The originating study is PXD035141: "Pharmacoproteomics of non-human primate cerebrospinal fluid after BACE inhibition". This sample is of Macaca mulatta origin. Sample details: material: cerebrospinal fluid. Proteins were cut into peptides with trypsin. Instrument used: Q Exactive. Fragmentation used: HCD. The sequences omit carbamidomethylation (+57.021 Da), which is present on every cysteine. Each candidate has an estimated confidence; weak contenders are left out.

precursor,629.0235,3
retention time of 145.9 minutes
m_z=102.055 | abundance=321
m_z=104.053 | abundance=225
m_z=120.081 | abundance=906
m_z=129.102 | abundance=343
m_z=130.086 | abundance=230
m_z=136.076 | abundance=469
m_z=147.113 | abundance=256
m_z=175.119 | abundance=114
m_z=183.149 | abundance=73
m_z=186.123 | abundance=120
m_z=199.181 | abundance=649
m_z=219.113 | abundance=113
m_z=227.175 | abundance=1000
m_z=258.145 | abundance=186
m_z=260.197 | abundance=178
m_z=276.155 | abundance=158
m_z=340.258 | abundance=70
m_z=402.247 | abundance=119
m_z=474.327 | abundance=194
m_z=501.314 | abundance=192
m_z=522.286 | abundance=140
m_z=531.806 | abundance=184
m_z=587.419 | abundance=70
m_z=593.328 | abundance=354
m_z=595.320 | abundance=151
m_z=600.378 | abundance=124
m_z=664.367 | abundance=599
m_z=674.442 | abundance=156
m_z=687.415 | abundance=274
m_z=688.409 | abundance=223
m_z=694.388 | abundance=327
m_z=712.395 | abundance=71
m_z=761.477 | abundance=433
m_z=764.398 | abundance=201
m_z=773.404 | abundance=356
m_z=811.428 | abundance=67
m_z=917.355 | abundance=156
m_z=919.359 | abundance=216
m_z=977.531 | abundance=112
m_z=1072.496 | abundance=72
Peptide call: LLLPPTESGSESSITILK, probable
Chemical formula: C84H145N19O29 | Calculated monoisotopic mass: 1884.0456 Da | Protein: Neural cell adhesion molecule L1-like protein (CHL1, H9FNY9) | Order taken from the database: P4-E11, T15-I16
Peaks accounted for: y1 = 147.113; y2 = 260.197; y4 = 474.327; y5 = 587.419; y6 = 674.442; y7 = 761.477; y15++ = 773.404; b2 = 227.175; b3 = 340.258; y1-H2O = 129.102; y1-NH3 = 130.086; y15-H2O++ = 764.398; b10-H2O = 977.531; a2 = 199.181; imm E = 102.055